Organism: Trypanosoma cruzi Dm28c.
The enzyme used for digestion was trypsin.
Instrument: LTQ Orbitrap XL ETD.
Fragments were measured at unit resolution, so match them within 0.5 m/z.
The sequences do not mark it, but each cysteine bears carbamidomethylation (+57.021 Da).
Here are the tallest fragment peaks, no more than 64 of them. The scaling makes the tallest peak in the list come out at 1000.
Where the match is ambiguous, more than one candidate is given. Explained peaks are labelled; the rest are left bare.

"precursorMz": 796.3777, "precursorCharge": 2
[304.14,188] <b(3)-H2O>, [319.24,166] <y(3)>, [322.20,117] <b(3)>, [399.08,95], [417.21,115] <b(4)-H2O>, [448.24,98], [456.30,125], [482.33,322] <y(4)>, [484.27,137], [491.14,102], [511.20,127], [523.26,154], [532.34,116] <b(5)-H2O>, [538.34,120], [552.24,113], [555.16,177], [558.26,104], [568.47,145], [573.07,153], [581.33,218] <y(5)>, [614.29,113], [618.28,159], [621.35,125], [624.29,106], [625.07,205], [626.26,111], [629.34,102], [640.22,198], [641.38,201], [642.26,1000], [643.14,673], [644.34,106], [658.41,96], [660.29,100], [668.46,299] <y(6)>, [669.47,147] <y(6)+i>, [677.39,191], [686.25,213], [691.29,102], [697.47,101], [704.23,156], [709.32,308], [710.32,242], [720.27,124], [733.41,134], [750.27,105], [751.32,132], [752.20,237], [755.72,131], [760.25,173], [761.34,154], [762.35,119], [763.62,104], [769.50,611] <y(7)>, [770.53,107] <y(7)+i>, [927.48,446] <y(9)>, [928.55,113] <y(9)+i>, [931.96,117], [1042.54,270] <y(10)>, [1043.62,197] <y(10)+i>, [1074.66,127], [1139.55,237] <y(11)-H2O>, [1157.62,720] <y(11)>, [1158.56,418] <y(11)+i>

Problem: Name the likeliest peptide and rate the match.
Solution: GYTIDDGTTSVYTAK
Est. probability: 0.99

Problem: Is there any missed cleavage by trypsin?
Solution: Missed cleavages: none.

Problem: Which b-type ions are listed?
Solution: b3.

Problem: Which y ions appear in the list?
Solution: y3, y4, y5, y6, y7, y9, y10 and y11.

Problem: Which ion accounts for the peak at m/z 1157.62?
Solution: The signal at m/z 1157.62 corresponds to y(11), namely the last 11 residues (DDGTTSVYTAK), charge 1+.